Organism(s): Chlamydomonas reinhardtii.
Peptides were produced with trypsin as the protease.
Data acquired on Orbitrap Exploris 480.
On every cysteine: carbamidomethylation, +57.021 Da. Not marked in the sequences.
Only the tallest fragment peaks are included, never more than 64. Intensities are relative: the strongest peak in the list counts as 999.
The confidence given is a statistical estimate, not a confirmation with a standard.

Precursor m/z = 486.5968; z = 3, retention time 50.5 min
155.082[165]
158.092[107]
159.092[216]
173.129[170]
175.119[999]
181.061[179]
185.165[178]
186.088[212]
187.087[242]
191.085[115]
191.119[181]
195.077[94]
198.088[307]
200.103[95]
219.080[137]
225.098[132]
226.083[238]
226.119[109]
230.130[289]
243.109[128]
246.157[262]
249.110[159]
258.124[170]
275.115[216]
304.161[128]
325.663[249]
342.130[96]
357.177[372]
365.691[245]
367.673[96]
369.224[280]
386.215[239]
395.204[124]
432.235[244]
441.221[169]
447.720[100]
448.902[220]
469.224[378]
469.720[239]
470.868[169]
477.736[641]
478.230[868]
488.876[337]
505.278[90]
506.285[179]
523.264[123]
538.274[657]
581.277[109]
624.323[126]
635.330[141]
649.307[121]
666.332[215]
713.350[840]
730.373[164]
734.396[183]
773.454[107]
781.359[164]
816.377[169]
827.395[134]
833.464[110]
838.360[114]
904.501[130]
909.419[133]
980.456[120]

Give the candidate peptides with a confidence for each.
LPEDVAVVEHPPR, very strong

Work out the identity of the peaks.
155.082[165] [?]
158.092[107] [y1-NH3]
159.092[216] [?]
173.129[170] [?]
175.119[999] [y1]
181.061[179] [?]
185.165[178] [?]
186.088[212] [?]
187.087[242] [?]
191.085[115] [?]
191.119[181] [?]
195.077[94] [?]
198.088[307] [?]
200.103[95] [?]
219.080[137] [?]
225.098[132] [?]
226.083[238] [?]
226.119[109] [?]
230.130[289] [?]
243.109[128] [?]
246.157[262] [?]
249.110[159] [?]
258.124[170] [?]
275.115[216] [?]
304.161[128] [?]
325.663[249] [?]
342.130[96] [?]
357.177[372] [?]
365.691[245] [?]
367.673[96] [?]
369.224[280] [y3]
386.215[239] [?]
395.204[124] [?]
432.235[244] [?]
441.221[169] [?]
447.720[100] [?]
448.902[220] [y12³⁺]
469.224[378] [?]
469.720[239] [?]
470.868[169] [?]
477.736[641] [?]
478.230[868] [?]
488.876[337] [?]
505.278[90] [?]
506.285[179] [y4]
523.264[123] [?]
538.274[657] [?]
581.277[109] [?]
624.323[126] [y11²⁺]
635.330[141] [y5]
649.307[121] [?]
666.332[215] [?]
713.350[840] [?]
730.373[164] [?]
734.396[183] [y6]
773.454[107] [?]
781.359[164] [?]
816.377[169] [?]
827.395[134] [?]
833.464[110] [y7]
838.360[114] [?]
904.501[130] [y8]
909.419[133] [?]
980.456[120] [?]
Further peaks fit a co-eluting peptide: AWM(ox)AAQDQPHER/3 at m/z 485.89, with b2 = 258.124, y2 = 304.161, y3 = 441.221, y4 = 538.274, y5 = 666.332, y6 = 781.359, y7 = 909.419, y8 = 980.456